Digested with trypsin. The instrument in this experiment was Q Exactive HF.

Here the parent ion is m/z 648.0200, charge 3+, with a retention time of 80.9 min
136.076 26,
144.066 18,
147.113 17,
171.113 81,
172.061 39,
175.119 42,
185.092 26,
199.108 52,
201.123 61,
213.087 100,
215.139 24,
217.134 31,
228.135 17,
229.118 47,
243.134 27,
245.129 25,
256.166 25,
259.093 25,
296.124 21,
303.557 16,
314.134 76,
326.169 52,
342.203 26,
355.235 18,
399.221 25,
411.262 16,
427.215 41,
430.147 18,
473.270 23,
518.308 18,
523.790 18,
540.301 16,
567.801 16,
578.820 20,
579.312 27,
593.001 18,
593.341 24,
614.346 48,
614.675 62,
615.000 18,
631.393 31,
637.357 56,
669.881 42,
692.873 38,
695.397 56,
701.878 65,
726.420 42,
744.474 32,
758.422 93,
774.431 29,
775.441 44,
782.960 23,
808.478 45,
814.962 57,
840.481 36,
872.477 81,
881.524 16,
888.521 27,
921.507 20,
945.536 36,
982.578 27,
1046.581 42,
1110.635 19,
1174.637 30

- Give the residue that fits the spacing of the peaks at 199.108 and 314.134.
  Gap of 115.026 observed, consistent with residue mass 115.027 for aspartate (D).

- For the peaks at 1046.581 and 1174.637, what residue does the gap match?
  The difference is 128.056, which corresponds to glutamine (Q), residue mass 128.059.

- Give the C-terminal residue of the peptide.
  Arginine, R.

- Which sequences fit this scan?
  TPDLIEVQTHIIM[Oxidation]FLR
Match confidence: 0.99

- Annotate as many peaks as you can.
  213.087 -> int(PD), 758.422 -> y12^2, 872.477 -> y14^2, 171.113 -> a2, 314.134 -> b3, 701.878 -> y11^2, 201.123 -> int(DL-28), 814.962 -> y13^2, 637.357 -> y10^2, 695.397 -> y5, 199.108 -> b2, 326.169 -> int(PDL), 229.118 -> int(DL), 808.478 -> y6, 1046.581 -> y8, 726.420 -> y12-64^2, 669.881 -> y11-64^2, 175.119 -> y1, 427.215 -> b4, 692.873 -> y11-18^2, 945.536 -> y7, 840.481 -> y14-64^2, 744.474 -> y6-64, 631.393 -> y5-64, 1174.637 -> y9, 982.578 -> y8-64, 243.134 -> int(IE), 579.312 -> y9-17^2, 185.092 -> int(PD-28), 342.203 -> int(DLI), 399.221 -> a4, 215.139 -> int(IE-28), 473.270 -> y7^2, 782.960 -> y13-64^2, 296.124 -> b3-18, 578.820 -> y9-18^2, 1110.635 -> y9-64, 523.790 -> y8^2, 518.308 -> y4-64, 228.135 -> int(VQ), 540.301 -> b5

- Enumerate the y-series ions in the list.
  y1, y5, y6, y7, y8, y9, y10, y11, y12, y13 and y14.

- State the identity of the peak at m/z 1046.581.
  mz=1046.581; ion=y8; description=the last 8 residues (THIIMFLR), charge 1+

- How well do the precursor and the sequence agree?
  Compared with the calculated m/z (648.0204), the error amounts to -0.6 ppm.

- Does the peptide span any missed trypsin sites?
  Missed cleavages: none.